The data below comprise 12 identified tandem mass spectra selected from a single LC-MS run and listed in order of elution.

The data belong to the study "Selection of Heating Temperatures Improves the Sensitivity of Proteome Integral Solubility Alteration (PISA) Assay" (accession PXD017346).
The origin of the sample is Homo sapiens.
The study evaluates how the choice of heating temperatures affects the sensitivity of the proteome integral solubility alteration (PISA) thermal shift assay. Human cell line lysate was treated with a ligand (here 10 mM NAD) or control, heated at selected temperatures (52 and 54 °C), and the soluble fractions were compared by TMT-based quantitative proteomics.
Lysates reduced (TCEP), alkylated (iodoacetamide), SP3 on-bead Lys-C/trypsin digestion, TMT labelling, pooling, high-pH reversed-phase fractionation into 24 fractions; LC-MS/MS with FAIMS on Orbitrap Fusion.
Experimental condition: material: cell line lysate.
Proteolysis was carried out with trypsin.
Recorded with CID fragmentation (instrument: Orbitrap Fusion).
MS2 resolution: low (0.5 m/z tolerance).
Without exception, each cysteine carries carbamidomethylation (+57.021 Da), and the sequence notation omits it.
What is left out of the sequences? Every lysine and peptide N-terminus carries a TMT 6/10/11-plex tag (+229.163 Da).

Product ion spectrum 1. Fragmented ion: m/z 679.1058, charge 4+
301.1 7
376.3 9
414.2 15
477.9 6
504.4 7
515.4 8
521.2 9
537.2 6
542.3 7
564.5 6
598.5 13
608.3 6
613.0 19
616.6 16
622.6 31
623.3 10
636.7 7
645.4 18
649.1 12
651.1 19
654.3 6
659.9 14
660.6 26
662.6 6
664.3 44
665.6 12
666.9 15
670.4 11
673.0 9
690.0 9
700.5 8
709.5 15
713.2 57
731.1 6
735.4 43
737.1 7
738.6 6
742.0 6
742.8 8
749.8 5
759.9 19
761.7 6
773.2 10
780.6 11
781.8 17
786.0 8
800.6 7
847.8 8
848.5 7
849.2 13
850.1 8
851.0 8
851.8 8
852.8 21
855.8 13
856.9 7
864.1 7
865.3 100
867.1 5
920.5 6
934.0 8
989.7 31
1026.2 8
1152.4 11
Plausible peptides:
1. GAMVNATDYHGATPLHLACQK (99%)
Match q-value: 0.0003
Annotated peaks:
y1: 376.3
y2: 504.4
y8^2+: 598.5
b16^3+: 622.6
b10^2+: 645.4
y9^2+: 649.1
b17^3+: 660.6
y3: 664.3
b12-H2O^2+: 700.5
b12^2+ or y17^3+: 709.5
y11^2+: 713.2
y4: 735.4
b13^2+: 759.9
b6 or y12-NH3^2+: 773.2
y12^2+: 781.8
y5: 848.5
b15^2+: 865.3
y14^2+: 920.5
b16^2+: 934.0
b17^2+ or b8: 989.7
b9: 1152.4

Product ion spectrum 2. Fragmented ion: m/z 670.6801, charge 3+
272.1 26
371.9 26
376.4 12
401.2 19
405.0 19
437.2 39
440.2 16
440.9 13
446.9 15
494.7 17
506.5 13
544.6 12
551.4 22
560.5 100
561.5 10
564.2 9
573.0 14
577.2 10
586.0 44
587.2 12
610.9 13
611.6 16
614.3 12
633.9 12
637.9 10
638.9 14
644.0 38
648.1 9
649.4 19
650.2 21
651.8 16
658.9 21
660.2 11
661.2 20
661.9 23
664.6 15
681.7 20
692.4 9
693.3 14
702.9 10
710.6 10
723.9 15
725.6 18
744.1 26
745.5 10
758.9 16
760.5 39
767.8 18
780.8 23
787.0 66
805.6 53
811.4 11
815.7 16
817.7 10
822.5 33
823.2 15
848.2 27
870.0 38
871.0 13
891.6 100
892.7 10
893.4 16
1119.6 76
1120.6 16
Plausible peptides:
1. TVSSSSLPSLEEYEPR (90%)
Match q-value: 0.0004
Annotated peaks:
y2: 272.1
y3: 401.2
b8^2+: 494.7
y9^2+: 560.5
b10-H2O^2+: 586.0
y5: 693.3
b12^2+: 723.9
b6-H2O: 760.5
b13^2+: 805.6
y6: 822.5
b14^2+: 870.0
b7: 891.6
b7 iso1: 892.7
y9: 1119.6
y9 iso1: 1120.6

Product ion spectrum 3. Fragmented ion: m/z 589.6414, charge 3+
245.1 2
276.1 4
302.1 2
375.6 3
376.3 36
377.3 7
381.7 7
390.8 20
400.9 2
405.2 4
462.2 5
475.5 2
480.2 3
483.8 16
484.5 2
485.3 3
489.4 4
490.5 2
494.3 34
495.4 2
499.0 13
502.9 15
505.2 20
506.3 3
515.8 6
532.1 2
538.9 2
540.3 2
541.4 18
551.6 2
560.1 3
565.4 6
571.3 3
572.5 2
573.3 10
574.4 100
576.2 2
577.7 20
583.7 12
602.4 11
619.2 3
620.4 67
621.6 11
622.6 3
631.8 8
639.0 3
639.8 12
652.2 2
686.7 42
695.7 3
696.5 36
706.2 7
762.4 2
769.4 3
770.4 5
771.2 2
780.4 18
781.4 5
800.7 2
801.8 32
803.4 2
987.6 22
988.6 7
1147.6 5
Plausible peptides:
1. ETLIDWCDEK (99%)
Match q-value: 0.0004
Annotated peaks:
y1: 376.3
y1 iso1: 377.3
y4^2+: 390.8
y5^2+: 483.8
b6-H2O^2+: 485.3
b6^2+: 494.3
y2: 505.2
y2 iso1: 506.3
y6^2+: 541.4
b7-H2O^2+: 565.4
b3: 573.3
b7^2+: 574.4
parent-H2O^3+: 583.7
y3-H2O: 602.4
y3: 620.4
b8^2+: 631.8
b9^2+: 696.5
y4: 780.4
y4 iso1: 781.4
b5: 801.8
b6: 987.6
b6 iso1: 988.6
b7: 1147.6

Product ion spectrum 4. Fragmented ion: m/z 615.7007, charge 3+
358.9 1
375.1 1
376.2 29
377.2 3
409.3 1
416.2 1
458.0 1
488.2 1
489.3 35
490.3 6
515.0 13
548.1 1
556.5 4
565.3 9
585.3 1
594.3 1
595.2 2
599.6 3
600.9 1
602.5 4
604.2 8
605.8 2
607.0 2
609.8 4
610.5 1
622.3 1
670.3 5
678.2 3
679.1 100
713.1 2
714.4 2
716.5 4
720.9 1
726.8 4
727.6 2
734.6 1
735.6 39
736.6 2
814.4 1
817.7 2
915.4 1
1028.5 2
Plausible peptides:
1. QNLESNLTNLIK (99%)
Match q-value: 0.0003
Annotated peaks:
y1: 376.2
y1 iso1: 377.2
y2: 489.3
y2 iso1: 490.3
b7^2+: 515.0
b8-H2O^2+: 556.5
b8^2+: 565.3
y3: 602.5
parent-H2O^3+: 609.8
b10^2+: 679.1
y4: 716.5
b11^2+: 735.6
b7: 1028.5

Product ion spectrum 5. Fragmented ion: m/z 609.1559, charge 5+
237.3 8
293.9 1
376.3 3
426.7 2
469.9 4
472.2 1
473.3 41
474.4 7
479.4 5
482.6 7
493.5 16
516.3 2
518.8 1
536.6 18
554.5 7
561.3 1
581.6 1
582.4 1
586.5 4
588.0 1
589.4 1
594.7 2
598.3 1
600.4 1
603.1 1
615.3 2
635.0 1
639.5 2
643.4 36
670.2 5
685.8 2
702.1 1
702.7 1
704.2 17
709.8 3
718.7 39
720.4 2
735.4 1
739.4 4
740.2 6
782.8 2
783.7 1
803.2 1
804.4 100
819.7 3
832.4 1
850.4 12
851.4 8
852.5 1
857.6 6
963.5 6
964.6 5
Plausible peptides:
1. KPPLAAALGEAEPPGPVDATDLPK (90%)
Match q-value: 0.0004
Annotated peaks:
y2^2+: 237.3
y1: 376.3
y2: 473.3
y2 iso1: 474.4
b7^2+: 554.5
y3: 586.5
b9^2+: 639.5
b10^2+: 704.2
y12^2+: 718.7
b11^2+: 739.4
b12^2+: 804.4

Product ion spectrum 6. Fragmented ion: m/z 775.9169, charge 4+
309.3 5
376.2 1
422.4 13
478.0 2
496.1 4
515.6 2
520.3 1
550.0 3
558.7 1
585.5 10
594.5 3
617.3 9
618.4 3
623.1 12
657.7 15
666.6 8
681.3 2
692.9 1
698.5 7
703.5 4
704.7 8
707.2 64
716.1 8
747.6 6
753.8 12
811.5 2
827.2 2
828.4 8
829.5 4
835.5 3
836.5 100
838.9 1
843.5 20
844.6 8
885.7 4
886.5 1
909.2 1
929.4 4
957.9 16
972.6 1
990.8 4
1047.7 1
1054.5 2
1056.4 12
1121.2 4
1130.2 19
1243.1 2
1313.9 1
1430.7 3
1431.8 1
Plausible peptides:
1. VVGSMPTAGSAGSVPENLNLFPEPGSK (90%)
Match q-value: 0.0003
Annotated peaks:
y4^2+: 309.3
y6^2+: 422.4
y7^2+: 496.1
b11^2+: 594.5
y4: 617.3
y4 iso1: 618.4
b12^2+: 623.1
b13-H2O^2+: 657.7
b5: 703.5
b14-H2O^2+: 707.2
b14^2+: 716.1
y13^2+: 836.5
y6: 843.5
y6 iso1: 844.6
y14^2+: 885.7
y15^2+: 929.4
y16^2+: 957.9
b20^2+ or y19-H2O^2+: 1056.4
b14: 1430.7
b14 iso1: 1431.8

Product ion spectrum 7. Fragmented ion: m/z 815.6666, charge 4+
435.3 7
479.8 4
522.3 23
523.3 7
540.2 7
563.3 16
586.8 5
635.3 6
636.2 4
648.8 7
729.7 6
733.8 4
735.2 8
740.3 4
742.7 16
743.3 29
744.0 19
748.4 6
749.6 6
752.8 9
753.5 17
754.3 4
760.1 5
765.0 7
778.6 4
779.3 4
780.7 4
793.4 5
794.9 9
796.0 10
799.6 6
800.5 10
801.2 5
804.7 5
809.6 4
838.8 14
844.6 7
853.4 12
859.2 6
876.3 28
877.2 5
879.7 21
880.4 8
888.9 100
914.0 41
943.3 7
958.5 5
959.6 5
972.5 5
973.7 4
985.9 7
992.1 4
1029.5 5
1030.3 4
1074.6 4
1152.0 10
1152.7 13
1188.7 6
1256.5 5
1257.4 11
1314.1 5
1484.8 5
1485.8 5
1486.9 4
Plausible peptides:
1. YNFGGHGDCGPIISAPAQDDPILLSFIR (90%)
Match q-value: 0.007
Annotated peaks:
y3: 435.3
y8^2+: 479.8
y4: 522.3
y4 iso1: 523.3
y5: 635.3
y13^2+: 743.3
b12-H2O^2+: 744.0
y6: 748.4
b12^2+: 752.8
y14^2+: 778.6
b13^2+: 809.6
b15-H2O^2+: 879.7
y8: 958.5
b17^2+: 972.5
b20^2+: 1152.0
y10: 1188.7
b22^2+: 1256.5
y13: 1484.8
y13 iso1: 1485.8

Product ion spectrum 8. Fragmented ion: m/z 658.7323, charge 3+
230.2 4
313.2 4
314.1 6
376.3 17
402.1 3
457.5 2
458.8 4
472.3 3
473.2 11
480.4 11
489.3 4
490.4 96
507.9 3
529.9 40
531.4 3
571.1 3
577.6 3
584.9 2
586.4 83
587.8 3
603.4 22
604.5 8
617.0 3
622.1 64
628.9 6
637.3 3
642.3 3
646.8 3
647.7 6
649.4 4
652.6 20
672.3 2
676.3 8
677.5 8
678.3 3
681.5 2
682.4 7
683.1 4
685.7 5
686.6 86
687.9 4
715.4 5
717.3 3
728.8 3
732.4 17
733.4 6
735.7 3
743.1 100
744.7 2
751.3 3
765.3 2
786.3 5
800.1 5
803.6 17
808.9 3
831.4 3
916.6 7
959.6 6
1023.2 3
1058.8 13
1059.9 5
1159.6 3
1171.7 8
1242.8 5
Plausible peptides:
1. NIFLNQVLAEINK (99%)
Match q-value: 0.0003
Annotated peaks:
y1: 376.3
b2: 457.5
y6^2+: 458.8
y2-NH3: 473.2
b6^2+: 480.4
y2: 490.4
b7^2+: 529.9
b8^2+ or b3-H2O: 586.4
y3: 603.4
b9^2+: 622.1
y4: 732.4
y4 iso1: 733.4
b11^2+: 743.1
b12^2+: 800.1
y5: 803.6
b5: 831.4
y6: 916.6
b6: 959.6
b7: 1058.8
b7 iso1: 1059.9
b8: 1171.7
b9: 1242.8

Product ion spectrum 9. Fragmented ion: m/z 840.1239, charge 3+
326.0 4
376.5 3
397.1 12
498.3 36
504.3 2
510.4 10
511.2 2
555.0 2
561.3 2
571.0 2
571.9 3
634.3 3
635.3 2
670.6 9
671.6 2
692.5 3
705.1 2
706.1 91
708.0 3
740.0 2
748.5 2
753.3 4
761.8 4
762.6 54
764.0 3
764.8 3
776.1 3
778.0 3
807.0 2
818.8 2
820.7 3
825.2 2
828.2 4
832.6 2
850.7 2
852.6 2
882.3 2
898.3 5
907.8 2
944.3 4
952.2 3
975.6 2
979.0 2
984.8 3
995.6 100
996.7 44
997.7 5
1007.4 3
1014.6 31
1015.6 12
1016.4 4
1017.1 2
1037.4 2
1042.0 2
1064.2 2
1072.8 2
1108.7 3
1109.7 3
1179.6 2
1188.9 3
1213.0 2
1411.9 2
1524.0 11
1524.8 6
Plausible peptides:
1. WSEPWVPVEALPPSPLELSR (90%)
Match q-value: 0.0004
Annotated peaks:
y9^2+: 498.3
y4: 504.3
b9^2+: 670.6
b10^2+: 706.1
b11^2+: 762.6
b13-H2O^2+: 850.7
y17^2+: 944.3
y9: 995.6
y9 iso1: 996.7
b6: 1014.6
b6 iso1: 1015.6
b17^2+: 1072.8
y10: 1108.7
y10 iso1: 1109.7
y11: 1179.6
b11: 1524.0
b11 iso1: 1524.8

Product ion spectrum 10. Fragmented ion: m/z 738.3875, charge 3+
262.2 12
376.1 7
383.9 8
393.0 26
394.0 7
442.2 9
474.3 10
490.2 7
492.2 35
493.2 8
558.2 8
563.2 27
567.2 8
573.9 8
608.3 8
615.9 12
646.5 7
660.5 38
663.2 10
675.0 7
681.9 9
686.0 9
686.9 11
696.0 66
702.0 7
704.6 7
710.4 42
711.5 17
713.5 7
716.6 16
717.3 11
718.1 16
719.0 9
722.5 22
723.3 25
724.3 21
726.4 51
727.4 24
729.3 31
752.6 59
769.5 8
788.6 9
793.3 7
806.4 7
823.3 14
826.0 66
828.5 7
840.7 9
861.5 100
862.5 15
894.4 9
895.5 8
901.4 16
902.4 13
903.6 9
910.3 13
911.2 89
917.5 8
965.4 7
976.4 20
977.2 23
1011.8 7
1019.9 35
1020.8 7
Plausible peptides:
1. AGIETTVMTDAAIFAVMSR (90%)
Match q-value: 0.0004
Annotated peaks:
y2: 262.2
y3-NH3: 376.1
y3: 393.0
y3 iso1: 394.0
y9-H2O^2+ or y4-H2O: 474.3
y4: 492.2
y4 iso1: 493.2
b9-H2O^2+: 558.2
y5: 563.2
b9^2+: 567.2
b10-H2O^2+: 615.9
b11^2+: 660.5
b12-H2O^2+: 686.9
b12^2+: 696.0
y6: 710.4
y6 iso1: 711.5
b13^2+: 752.6
y7-NH3: 806.4
y7: 823.3
b14^2+: 826.0
b15^2+: 861.5
y8: 894.4
b7: 901.4
b16^2+: 911.2
y9: 965.4
b17^2+: 976.4
b18^2+: 1019.9

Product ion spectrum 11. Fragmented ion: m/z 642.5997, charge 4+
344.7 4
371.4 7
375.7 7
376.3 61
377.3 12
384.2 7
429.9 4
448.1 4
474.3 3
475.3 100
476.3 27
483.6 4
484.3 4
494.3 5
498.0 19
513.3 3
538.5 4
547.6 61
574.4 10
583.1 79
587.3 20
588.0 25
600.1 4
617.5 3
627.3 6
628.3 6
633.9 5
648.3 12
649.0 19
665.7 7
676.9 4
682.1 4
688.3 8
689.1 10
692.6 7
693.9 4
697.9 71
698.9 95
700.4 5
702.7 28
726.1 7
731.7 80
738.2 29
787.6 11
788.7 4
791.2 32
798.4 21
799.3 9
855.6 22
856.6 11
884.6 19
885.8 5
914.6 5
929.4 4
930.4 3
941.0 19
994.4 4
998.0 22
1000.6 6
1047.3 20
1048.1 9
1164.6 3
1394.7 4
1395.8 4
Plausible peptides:
1. YM(ox)NSGPVVAMVWEGLNVVK (99%)
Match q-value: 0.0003
Annotated peaks:
y4^2+: 344.7
y1: 376.3
y1 iso1: 377.3
y6^2+: 429.9
y2: 475.3
y2 iso1: 476.3
y7^2+: 494.3
b7^2+: 498.0
b8^2+: 547.6
y3: 574.4
b9^2+: 583.1
y8^2+: 587.3
b10^2+: 648.3
y4: 688.3
b11-H2O^2+: 689.1
b11^2+: 697.9
y10^2+: 702.7
y11^2+: 738.2
y12^2+: 787.6
b12^2+: 791.2
b5: 798.4
b5 iso1: 799.3
b13^2+: 855.6
y14^2+: 885.8
b7: 994.4
b16^2+: 998.0
b17^2+: 1047.3
b9: 1164.6
b11: 1394.7
b11 iso1: 1395.8

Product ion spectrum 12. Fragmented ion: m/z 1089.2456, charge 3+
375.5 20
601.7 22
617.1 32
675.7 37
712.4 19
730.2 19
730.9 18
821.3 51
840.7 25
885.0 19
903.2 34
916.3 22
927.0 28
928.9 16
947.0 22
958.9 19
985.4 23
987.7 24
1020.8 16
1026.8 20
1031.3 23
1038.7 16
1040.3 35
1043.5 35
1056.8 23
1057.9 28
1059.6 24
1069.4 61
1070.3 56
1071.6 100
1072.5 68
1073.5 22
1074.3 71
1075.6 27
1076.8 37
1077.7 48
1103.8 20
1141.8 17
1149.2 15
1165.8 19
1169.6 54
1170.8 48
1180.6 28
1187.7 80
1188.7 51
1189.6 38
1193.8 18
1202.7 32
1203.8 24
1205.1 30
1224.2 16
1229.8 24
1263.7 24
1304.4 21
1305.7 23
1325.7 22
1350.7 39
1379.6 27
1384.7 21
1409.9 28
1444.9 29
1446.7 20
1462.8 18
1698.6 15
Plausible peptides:
1. LNSIMQASLPVQEYLFMPFDQAHK (90%)
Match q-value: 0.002
Annotated peaks:
y9^2+: 675.7
y4: 712.4
b13^2+: 821.3
b15^2+: 958.9
b7: 987.7
y15^2+: 1040.3
y7: 1071.6
y7 iso1: 1072.5
b9-H2O: 1169.6
b9-H2O iso1: 1170.8
b9: 1187.7
b9 iso1: 1188.7
y8: 1202.7
y8 iso1: 1203.8
y10: 1462.8